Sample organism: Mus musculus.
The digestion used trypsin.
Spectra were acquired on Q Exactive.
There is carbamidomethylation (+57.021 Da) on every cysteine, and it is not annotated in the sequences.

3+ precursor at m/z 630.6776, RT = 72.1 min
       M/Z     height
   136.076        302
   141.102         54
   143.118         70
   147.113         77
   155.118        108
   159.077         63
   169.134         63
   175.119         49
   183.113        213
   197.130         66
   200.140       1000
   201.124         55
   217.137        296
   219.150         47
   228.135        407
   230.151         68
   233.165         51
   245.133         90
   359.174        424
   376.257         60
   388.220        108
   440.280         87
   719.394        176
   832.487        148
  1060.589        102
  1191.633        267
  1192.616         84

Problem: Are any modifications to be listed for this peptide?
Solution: No reportable modification.

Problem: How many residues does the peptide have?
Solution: A total of 16 residues.

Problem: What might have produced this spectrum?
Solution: NIMINLMDILEVDTKK
Match probability: 0.99

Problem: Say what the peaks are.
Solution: y(1) 147.113; a(2) 200.140; int(IM-CO) 217.137; b(2) 228.135; int(TK) 230.151; int(IM) 245.133; b(3) 359.174; y(3) 376.257; y(6) 719.394; y(7) 832.487; y(9) 1060.589; y(10) 1191.633

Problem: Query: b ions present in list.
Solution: b2 and b3.

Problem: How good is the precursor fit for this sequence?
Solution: Since the calculated m/z is 630.6740, the error works out to +5.7 ppm.